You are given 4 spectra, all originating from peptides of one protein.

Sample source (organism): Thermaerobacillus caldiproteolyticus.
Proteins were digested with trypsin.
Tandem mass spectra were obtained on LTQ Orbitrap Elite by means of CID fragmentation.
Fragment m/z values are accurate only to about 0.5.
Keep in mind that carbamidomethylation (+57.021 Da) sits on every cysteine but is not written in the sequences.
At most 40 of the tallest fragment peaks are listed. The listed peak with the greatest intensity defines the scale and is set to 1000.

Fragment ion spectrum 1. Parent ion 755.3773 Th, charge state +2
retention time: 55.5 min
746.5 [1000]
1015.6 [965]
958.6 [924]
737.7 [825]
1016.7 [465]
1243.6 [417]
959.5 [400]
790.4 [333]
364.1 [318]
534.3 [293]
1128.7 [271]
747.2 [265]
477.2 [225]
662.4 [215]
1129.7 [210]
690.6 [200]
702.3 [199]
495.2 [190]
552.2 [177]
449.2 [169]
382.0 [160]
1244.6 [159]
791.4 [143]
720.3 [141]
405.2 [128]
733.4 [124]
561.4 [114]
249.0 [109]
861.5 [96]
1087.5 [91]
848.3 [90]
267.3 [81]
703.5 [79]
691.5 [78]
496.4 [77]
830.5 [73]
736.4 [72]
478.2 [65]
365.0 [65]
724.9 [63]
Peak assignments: y3 +MVR (405.2), y5 +GV (561.4), y6 +T (662.4), y7 +A (733.4), y8 +G (790.4), y9 +A (861.5), y10 +P (958.6), y11 +G (1015.6), y12 +L (1128.7), y13 +D (1243.6), b2 +EH (267.3), b3 +D (382.0), b4 +L (495.2), b5 +G (552.2), b7 +PA (720.3), b9 +GA (848.3), b2-18 (249.0), b3-18 (364.1), b4-18 (477.2), b5-18 (534.3), b7-18 (702.3), b9-18 (830.5), b12-18 (1087.5), p-18^2 (746.5), b3-18 M+1 (365.0), b4 M+1 (496.4), y8 M+1 (791.4), y10 M+1 (959.5), y11 M+1 (1016.7), y12 M+1 (1129.7), y13 M+1 (1244.6)
Best hit: EHDLGPAGATGVMVR, probability 0.99

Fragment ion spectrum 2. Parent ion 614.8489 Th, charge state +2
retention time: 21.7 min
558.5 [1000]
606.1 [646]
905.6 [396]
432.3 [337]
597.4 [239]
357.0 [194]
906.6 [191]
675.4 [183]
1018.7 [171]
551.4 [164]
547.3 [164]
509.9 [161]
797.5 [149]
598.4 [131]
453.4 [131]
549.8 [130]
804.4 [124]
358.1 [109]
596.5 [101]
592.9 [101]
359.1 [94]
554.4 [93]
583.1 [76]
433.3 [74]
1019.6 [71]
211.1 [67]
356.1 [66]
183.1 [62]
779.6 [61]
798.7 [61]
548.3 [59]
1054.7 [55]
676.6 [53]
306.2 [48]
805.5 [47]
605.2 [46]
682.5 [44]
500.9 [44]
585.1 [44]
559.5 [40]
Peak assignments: y3 +KER (432.3), y4 +D (547.3), y5 +K (675.4), y6 +E (804.4), y7 +T (905.6), y7^2 (453.4), y8 +I (1018.7), y8^2 (509.9), y9^2 +P (558.5), b2 +LP (211.1), b5 +ITE (554.4), b6 +K (682.5), b7 +D (797.5), b9 +KE (1054.7), y8-18^2 (500.9), b3-18 (306.2), b7-18 (779.6), a2 (183.1), p-18^2 (606.1), y3 M+1 (433.3), y4 M+1 (548.3), y5 M+1 (676.6), b7 M+1 (798.7), y6 M+1 (805.5), y7 M+1 (906.6), y8 M+1 (1019.6)
Best hit: LPITEKDKER, probability 0.99

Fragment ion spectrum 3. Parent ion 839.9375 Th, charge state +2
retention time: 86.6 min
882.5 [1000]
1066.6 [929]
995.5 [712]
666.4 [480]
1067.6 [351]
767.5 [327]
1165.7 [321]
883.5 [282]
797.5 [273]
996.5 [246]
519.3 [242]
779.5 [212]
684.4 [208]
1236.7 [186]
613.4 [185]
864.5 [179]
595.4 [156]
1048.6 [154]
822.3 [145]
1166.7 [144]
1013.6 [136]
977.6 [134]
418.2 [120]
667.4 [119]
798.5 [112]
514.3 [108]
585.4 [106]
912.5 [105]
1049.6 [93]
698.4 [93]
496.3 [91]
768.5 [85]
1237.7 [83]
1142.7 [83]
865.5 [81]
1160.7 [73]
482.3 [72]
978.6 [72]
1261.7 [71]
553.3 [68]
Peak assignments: y3 +NER (418.2), y4 +T (519.3), y5 +F (666.4), y6 +T (767.5), y7 +D (882.5), y8 +L (995.5), y9 +A (1066.6), y10 +V (1165.7), y11 +A (1236.7), b5 (514.3), b6 +V (613.4), b7 +A (684.4), b8 +L (797.5), b9 +D (912.5), b10 +T (1013.6), b11 +F (1160.7), b12 +T (1261.7), y7-18 (864.5), y8-18 (977.6), y9-18 (1048.6), b5-18 (496.3), b6-18 (595.4), b8-18 (779.5), b11-18 (1142.7), a6 (585.4), y5 M+1 (667.4), y6 M+1 (768.5), b8 M+1 (798.5), y7 M+1 (883.5), y8 M+1 (996.5), y9-18 M+1 (1049.6), y9 M+1 (1067.6), y10 M+1 (1166.7), y11 M+1 (1237.7)
Best hit: LTEVAVALDTFTNER, probability 0.99

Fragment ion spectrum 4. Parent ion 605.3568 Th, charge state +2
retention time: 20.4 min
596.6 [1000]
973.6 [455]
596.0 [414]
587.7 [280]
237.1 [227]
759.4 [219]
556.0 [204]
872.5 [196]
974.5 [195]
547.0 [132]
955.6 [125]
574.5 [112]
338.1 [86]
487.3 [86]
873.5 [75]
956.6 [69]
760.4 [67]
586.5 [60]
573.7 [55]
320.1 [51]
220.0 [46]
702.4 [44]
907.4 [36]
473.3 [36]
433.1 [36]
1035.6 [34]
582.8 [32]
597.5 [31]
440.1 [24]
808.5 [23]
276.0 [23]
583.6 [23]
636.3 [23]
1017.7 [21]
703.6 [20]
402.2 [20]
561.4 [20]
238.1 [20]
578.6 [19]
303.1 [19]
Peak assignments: y2 +KR (303.1), y3 +V (402.2), y4 +A (473.3), y5 +T (574.5), y6 +Q (702.4), y7 +G (759.4), y8 +L (872.5), y9 +T (973.6), y9^2 (487.3), y10^2 +H (556.0), b2 +VH (237.1), b3 +T (338.1), b6 +LGQ (636.3), b8 +TA (808.5), b9 +V (907.4), b10 +K (1035.6), y9-18 (955.6), y10-18^2 (547.0), b3-18 (320.1), b4-18 (433.1), p-18^2 (596.6), y6 M+1 (703.6), y7 M+1 (760.4), y8 M+1 (873.5), y9 M+1 (974.5)
Best hit: VHTLGQTAVKR, probability 0.99

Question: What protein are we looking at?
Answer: Probable cytosol aminopeptidase (pepA, A0A7V9Z7X7).

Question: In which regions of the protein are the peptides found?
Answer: VHTLGQTAVKR (62-72), LTEVAVALDTFTNER (105-119), LPITEKDKER (415-424), EHDLGPAGATGVMVR (473-487).

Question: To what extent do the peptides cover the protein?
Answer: 10% (51 of 497 residues).